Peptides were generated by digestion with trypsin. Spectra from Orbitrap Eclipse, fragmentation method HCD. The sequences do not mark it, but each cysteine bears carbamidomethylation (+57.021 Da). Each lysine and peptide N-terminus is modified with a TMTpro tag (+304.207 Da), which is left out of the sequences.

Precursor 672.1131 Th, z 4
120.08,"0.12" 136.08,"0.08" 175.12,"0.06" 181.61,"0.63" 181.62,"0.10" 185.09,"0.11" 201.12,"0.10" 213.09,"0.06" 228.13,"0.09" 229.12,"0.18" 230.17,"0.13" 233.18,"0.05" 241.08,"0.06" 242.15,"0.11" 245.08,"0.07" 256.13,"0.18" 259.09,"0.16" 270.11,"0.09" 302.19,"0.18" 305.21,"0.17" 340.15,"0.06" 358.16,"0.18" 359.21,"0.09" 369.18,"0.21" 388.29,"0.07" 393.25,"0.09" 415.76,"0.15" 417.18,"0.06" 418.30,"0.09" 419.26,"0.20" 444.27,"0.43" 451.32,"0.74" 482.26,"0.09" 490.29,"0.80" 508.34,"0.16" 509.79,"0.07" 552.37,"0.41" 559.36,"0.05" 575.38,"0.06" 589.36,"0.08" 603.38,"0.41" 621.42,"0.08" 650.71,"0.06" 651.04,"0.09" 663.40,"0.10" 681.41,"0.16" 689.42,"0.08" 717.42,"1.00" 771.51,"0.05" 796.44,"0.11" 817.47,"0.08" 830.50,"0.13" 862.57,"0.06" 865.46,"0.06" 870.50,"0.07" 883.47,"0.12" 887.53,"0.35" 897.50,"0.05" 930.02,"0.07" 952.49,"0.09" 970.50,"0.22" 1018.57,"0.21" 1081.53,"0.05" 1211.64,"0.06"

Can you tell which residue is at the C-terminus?
That is lysine (K).

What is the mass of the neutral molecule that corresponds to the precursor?
The calculation (m/z − 1.00728) × 4 returns 2684.423 Da.

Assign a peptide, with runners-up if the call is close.
NALNIGMVEEVLQSSDETK, near certain, 99%

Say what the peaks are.
717.42 -> b4; 490.29 -> b2; 451.32 -> y1; 603.38 -> b3; 552.37 -> y2; 887.53 -> b6; 970.50 -> y6; 1018.57 -> b7; 419.26 -> b1; 358.16 -> int. VEE; 229.12 -> int. VE; 305.21 -> tag ion; 259.09 -> int. EE; 681.41 -> y3; 830.50 -> b5; 883.47 -> y5; 796.44 -> y4; 242.15 -> int. LQ; 201.12 -> int. VE-28; 663.40 -> y3-18; 228.13 -> int. LN; 952.49 -> y6-18; 689.42 -> a4; 870.50 -> b6-17; 245.08 -> int. DE; 575.38 -> a3; 340.15 -> int. VEE-18; 865.46 -> y5-18; 1211.64 -> y8; 241.08 -> int. EE-18; 417.18 -> int. GMVE; 1081.53 -> y7-17

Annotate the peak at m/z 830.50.
m/z 830.50 = b5; the first 5 residues (NALNI), charge 1+.